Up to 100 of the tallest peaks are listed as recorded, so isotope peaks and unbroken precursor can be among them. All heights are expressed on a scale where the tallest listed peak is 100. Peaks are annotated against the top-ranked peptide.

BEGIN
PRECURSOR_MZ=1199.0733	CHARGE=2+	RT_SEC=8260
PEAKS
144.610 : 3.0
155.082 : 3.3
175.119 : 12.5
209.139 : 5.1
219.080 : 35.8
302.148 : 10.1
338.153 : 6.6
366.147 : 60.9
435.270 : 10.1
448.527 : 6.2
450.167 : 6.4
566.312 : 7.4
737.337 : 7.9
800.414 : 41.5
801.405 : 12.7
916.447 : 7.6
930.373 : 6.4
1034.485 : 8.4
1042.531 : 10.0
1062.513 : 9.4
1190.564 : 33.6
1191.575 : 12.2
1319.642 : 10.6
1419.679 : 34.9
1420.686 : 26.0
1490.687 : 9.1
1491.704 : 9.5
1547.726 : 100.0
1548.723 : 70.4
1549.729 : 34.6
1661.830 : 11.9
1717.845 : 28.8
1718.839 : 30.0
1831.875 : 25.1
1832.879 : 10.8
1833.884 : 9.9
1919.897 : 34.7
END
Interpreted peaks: y1 175.119, y3 435.270, y4 566.312, y6 800.414, y8 1062.513, y10 1190.564, y12 1419.679, y13 1490.687, y14 1547.726, y16 1717.845, y17 1831.875, y17^2 916.447, b2 219.080, b3 366.147, b7 737.337, b2-CH4SO 155.082, b3-CH4SO 302.148, a3 338.153, y10+i 1191.575, y12+i 1420.686, y14+i 1548.723, y14+2i 1549.729, y16+i 1718.839, y17+i 1832.879, y17+2i 1833.884
Best candidate: M(ox)AFLSNGIGATQGAFDSFMFLR, probability 99%
Modified residues: oxidation on M1
Formula: C108H161N27O31S2
Calculated mass: 2396.1293 Da
Precursor mass error: +1.1 ppm
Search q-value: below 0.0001
Organism: Bdellovibrio bacteriovorus
Order not shown by the fragments: M1-A2, L4-S5, T11-Q12, G13-A14, F15-D16, S17-F18, F20-L21

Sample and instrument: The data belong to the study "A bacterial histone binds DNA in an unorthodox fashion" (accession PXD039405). The sample: organism: Bdellovibrio bacteriovorus; material: cells; extract: whole cell extract; method: Q Exactive, HCD, 120 min gradient. Enzymatic digestion was performed using trypsin. Fragment ions were generated by HCD.